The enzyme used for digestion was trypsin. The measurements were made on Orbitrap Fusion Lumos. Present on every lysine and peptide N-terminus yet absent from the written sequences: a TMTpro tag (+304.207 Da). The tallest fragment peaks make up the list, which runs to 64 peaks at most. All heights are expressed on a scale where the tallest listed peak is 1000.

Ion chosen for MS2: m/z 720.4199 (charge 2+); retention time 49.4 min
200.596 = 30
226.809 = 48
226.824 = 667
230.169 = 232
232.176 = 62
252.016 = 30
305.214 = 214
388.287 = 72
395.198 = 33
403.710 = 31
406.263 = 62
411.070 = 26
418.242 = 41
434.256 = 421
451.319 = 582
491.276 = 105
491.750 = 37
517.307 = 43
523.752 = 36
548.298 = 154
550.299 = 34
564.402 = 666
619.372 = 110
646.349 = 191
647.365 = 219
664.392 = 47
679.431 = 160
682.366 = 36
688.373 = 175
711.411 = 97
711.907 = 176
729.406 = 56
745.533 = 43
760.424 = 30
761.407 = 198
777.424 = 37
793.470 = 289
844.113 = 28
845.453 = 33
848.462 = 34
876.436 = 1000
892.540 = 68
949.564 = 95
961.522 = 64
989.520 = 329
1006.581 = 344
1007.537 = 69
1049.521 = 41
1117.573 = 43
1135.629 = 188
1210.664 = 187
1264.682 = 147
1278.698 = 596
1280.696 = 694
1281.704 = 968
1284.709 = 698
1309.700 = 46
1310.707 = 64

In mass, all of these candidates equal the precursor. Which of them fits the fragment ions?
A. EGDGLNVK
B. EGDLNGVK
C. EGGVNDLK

Select C (EGGVNDLK). Looking at matched b and y ions, we get 6 for A, 6 for B and 14 for C.

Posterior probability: 0.99
Peak assignments:
- b6, 876.436
- y2, 564.402
- y1, 451.319
- b1, 434.256
- y7, 1006.581
- b7, 989.520
- y4, 793.470
- b4, 647.365
- intact tag, 305.214
- b5, 761.407
- p-NH3++, 711.907
- y3, 679.431
- b3, 548.298
- a4, 619.372
- b2, 491.276
- p-H2O++, 711.411
- y6, 949.564
- y5, 892.540
- a7, 961.522
- a1, 406.263